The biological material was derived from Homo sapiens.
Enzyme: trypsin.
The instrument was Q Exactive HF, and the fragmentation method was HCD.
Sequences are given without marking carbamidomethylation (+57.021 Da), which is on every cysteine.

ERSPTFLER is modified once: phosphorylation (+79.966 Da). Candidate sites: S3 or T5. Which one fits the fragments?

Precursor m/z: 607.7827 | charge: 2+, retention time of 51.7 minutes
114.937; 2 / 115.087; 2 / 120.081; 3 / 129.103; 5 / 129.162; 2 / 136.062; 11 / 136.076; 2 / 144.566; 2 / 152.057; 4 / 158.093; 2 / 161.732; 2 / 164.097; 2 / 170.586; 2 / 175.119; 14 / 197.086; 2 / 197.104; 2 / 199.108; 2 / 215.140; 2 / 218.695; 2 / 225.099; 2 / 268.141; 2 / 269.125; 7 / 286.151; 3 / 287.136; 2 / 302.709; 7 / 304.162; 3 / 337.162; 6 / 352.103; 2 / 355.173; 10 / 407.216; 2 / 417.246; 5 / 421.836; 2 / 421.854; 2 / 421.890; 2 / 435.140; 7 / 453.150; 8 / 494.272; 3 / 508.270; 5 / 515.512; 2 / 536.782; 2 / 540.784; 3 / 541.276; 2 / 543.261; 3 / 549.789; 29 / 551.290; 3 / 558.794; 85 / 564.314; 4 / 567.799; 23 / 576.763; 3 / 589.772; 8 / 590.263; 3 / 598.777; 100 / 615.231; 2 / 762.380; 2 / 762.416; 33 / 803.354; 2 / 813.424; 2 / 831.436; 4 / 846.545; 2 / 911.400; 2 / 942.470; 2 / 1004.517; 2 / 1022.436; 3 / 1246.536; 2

ERS[Phospho]PTFLER, with S3 as the site. b3 at 453.150 and y6 at 762.416: consistent with S3, not with T5.

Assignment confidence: 99%
Annotation: 175.119 y1, 304.162 y2, 417.246 y3, 564.314 y4, 762.416 y6, 543.261 y8++, 286.151 b2, 453.150 b3, 911.400 b7, 158.093 y1-NH3, 287.136 y2-NH3, 831.436 y7-H3PO4, 494.272 y8-H3PO4++, 268.141 b2-H2O, 269.125 b2-NH3, 355.173 b3-H3PO4, 435.140 b3-H2O, 813.424 b7-H3PO4, 407.216 b7-H3PO4++, 942.470 b8-H3PO4, 1022.436 b8-H2O, 558.794 precursor-H3PO4++, 598.777 precursor-H2O++, 199.108 internal PT, 120.081 imm(F)